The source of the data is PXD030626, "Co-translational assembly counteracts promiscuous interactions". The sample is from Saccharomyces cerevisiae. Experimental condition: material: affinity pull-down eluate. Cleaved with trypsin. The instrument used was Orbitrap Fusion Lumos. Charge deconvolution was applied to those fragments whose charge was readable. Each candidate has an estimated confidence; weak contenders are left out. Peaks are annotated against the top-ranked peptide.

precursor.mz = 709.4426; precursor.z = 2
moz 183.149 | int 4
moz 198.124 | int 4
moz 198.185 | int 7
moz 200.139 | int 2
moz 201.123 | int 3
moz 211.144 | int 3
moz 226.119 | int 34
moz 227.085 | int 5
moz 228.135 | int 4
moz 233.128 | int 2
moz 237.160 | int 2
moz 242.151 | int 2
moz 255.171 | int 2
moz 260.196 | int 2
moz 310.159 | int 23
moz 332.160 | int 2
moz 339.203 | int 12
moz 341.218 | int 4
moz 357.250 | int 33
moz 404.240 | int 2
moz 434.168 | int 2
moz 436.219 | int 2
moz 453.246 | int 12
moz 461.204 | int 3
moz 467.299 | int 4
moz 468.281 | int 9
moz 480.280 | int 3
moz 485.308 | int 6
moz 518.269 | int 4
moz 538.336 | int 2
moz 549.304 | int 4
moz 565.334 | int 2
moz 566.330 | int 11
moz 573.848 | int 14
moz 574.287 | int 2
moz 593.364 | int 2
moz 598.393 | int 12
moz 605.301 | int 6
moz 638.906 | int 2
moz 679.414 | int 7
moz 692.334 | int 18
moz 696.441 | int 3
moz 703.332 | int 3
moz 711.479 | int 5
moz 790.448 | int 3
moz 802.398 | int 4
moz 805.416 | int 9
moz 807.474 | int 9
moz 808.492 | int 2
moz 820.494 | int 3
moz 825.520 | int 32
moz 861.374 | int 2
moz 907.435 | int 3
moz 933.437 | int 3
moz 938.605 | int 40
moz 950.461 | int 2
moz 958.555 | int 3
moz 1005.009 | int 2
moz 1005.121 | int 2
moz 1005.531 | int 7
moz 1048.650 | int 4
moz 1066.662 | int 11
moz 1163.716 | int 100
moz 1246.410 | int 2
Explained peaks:
ion	m/z
y2 +IK	260.196
y3 +P	357.250
y4 +Q	485.308
y5 +L	598.393
y6 +I	711.479
y7 +N	825.520
y8 +I	938.605
y9 +Q	1066.662
y10 +P	1163.716
y11++ +L	638.906
b2 +(fo)-LL	255.171
b4 +PQ	480.280
b5 +I	593.364
b7 +NI	820.494
y4-H2O	467.299
y4-NH3	468.281
y7-NH3	808.492
y10-NH3++	573.848
b2-H2O	237.160
int LP-CO	183.149
int PQ-CO	198.124
int IN-CO	200.139
int LP	211.144
int PQ	226.119
int IN	228.135
int QI	242.151
int LPQ	339.203
int INI	341.218
int PQIN	453.246
int PQINI	566.330
int PQINIL	679.414
Candidate: (fo)-LLPQINILQPIK
Assignment confidence: strong, 90%
Mods: formylation on the N-terminus
Calculated mass: 1416.8704 Da
Error: +0.1 ppm
Explained intensity: 72%
Bonds covered: 10 of 11
Protein: DNA-directed RNA polymerases I and III subunit RPAC1 (RPC40, P07703)
Observed mass: 1416.871 Da